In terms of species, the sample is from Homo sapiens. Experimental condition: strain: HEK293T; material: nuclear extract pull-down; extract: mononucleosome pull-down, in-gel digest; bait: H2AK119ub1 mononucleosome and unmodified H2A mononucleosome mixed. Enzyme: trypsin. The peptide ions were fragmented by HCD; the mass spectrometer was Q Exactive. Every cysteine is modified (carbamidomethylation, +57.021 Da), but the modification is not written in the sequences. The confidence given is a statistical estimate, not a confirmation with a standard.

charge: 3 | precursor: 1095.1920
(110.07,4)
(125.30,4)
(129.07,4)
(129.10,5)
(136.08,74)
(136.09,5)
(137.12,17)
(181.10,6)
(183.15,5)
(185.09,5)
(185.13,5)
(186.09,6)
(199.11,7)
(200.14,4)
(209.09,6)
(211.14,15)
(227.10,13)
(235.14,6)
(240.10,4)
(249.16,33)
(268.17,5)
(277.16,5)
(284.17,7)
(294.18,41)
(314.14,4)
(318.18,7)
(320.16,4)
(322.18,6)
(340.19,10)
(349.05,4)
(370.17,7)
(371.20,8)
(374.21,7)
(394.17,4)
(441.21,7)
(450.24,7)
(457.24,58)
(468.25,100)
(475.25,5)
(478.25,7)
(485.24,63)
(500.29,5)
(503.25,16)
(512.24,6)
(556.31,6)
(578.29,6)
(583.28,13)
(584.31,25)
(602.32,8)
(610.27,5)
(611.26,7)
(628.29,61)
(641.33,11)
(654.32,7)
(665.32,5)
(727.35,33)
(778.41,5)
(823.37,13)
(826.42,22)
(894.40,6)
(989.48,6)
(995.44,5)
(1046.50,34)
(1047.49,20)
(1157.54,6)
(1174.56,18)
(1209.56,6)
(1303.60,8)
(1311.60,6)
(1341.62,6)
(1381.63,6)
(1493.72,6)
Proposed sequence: EPLYVGVDDDK(+8.01)ANATVDGLEQGYVVCPSEK(+8.01)
ID confidence: 90%
PTMs: a heavy SILAC label on K11 and a heavy SILAC label on K30
Formula: C129[13C]12H219N31[15N]4O52S
Calculated mass: 3282.5573 Da
Explained intensity: 68%
Cleavages seen: 14 of 29
Order not fixed by the main ion series: E1-P2, G6-L19, E29-K30
Ions assigned:
284.17: y2
371.20: y3
468.25: y4
628.29: y5
727.35: y6
826.42: y7
989.48: y8
1046.50: y9
1174.56: y10
1303.60: y11
1341.62: y25++
227.10: b2
340.19: b3
503.25: b4
602.32: b5
137.12: y1-H2O
450.24: y4-H2O
610.27: y5-H2O
611.26: y5-NH3
1157.54: y10-NH3
209.09: b2-H2O
322.18: b3-H2O
485.24: b4-H2O
584.31: b5-H2O
641.33: b6-H2O
199.11: a2
183.15: int. PL-CO
185.09: int. PS
186.09: int. AN
211.14: int. PL
249.16: int. LY-CO
277.16: int. LY
314.14: int. PSE
320.16: int. YVG
374.21: int. PLY
136.08: immonium Y